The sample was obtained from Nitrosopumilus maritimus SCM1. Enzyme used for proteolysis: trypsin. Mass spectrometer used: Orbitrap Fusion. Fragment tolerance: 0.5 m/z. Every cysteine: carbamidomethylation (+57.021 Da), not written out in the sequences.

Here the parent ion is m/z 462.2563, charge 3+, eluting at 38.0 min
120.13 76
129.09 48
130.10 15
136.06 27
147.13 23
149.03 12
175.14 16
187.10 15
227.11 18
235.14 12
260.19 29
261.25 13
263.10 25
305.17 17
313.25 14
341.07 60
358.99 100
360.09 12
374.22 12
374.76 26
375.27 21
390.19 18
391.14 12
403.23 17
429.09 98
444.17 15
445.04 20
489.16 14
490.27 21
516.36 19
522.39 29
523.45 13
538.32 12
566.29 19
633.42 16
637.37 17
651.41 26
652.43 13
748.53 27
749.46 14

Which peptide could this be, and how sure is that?
VKFDFPEYVLK
Assignment confidence: almost certain

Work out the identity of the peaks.
- y1, 147.13
- y2, 260.19
- y4, 522.39
- y5, 651.41
- y6, 748.53
- y6++, 374.76
- b3, 375.27
- b4, 490.27
- b5, 637.37
- y1-H2O, 129.09
- y5-H2O, 633.42
- b6-H2O++, 358.99
- Imm-F, 120.13
- Imm-Y, 136.06
- y4 isotope, 523.45
- y5 isotope, 652.43
- y6 isotope, 749.46